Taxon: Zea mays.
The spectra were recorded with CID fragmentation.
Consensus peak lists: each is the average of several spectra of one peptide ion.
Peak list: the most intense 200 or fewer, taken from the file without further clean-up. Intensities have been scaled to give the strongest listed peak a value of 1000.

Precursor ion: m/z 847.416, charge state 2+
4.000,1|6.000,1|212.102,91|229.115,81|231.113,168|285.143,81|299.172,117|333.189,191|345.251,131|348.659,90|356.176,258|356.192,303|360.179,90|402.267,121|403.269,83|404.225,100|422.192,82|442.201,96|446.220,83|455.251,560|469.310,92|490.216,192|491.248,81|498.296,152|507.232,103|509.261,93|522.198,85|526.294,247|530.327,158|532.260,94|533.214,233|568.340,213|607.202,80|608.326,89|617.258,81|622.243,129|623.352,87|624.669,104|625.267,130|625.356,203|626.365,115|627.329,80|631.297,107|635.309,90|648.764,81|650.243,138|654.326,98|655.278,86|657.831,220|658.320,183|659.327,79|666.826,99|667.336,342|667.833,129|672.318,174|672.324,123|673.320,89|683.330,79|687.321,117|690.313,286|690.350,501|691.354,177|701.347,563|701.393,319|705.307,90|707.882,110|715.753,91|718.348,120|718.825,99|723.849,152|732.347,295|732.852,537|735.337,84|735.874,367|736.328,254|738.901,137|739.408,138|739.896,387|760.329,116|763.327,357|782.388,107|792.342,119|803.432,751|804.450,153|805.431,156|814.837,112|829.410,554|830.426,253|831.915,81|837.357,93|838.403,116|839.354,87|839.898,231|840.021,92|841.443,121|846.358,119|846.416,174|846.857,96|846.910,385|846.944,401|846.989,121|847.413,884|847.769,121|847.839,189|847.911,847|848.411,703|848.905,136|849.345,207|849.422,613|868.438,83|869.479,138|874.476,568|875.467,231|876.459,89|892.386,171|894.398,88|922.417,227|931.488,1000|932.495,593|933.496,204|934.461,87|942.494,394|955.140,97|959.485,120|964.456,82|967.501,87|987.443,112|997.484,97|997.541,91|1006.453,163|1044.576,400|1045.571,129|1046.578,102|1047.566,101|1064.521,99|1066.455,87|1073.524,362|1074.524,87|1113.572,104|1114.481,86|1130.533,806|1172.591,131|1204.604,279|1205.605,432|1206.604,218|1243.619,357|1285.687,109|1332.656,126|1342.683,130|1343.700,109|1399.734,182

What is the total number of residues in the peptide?
The peptide has 16 residues.

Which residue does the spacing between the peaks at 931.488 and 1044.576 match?
The gap equals 113.088 and corresponds to leucine or isoleucine (L/I), which has a residue mass of 113.084.

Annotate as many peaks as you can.
345.251 y3 +VVK, 402.267 y4 +G, 530.327 y6 +GA, 690.350 y7 +C[Carbamidomethyl], 803.432 y8 +I, 874.476 y9 +A, 931.488 y10 +G, 1044.576 y11 +L, 1204.604 y12 +C[Carbamidomethyl], 1332.656 y13 +Q, 666.826 y13^2, 732.347 y14^2 +M, 231.113 b2 +MV, 490.216 b4 +MQ, 650.243 b5 +C[Carbamidomethyl], 763.327 b6 +L, 658.320 y13-NH3^2, 723.849 y14-NH3^2, 987.443 b9-NH3, 622.243 a5, 735.337 a6, 838.403 precursor-H2O^2, 847.413 precursor^2, 533.214 internal MQC[Carbamidomethyl]L, 691.354 y7 iso1, 847.911 precursor^2 iso1, 848.411 precursor^2 iso2, 848.905 precursor^2 iso3, 875.467 y9 iso1, 876.459 y9 iso2, 932.495 y10 iso1, 933.496 y10 iso2, 1045.571 y11 iso1, 1046.578 y11 iso2, 1047.566 y11 iso3

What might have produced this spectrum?
MVMQC[Carbamidomethyl]LGAIC[Carbamidomethyl]GAGVVK (99%)

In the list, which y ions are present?
y3, y4, y6, y7, y8, y9, y10, y11, y12, y13 and y14.

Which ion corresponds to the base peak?
m/z 931.488: y10, the last 10 residues (GAICGAGVVK), charge 1+.

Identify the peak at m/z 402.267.
m/z 402.267 corresponds to y4, i.e. the last 4 residues (GVVK), charge 1+.